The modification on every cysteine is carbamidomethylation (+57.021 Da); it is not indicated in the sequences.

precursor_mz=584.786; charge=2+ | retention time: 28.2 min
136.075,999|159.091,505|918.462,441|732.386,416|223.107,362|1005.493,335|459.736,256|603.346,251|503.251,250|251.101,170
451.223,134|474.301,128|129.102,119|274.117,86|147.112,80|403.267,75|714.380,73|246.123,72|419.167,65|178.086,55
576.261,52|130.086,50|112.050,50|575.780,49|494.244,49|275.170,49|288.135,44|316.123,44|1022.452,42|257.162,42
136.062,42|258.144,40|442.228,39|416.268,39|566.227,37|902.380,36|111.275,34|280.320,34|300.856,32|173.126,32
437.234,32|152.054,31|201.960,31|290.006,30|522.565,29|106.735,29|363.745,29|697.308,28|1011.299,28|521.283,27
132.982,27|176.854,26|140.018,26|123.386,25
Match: YSWEEAKQK
Reliability: 0.99
Modifications: none; Elemental formula: C53H77N13O17; Calculated mass: 1167.5560 Da; Intensity explained: 85%; Bond coverage: 8 of 8
Fragment assignments: 129.102 -> y1-H2O, 130.086 -> y1-NH3, 136.075 -> Imm-Y, 147.112 -> y1, 159.091 -> Imm-W, 223.107 -> a2, 246.123 -> SW-CO internal, 251.101 -> b2, 257.162 -> y2-H2O, 258.144 -> y2-NH3, 274.117 -> SW internal, 275.170 -> y2, 403.267 -> y3, 419.167 -> b3-H2O, 451.223 -> y7-NH3^2, 459.736 -> y7^2, 474.301 -> y4, 494.244 -> y8-H2O^2, 503.251 -> y8^2, 566.227 -> b4, 575.780 -> precursor-H2O^2, 603.346 -> y5, 714.380 -> y6-H2O, 732.386 -> y6, 918.462 -> y7, 1005.493 -> y8, 1022.452 -> b8

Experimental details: The sample analysed here came from Homo sapiens. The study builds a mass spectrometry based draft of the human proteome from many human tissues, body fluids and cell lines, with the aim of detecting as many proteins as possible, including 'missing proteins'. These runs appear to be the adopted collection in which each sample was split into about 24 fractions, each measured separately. Peptide fragmentation: HCD.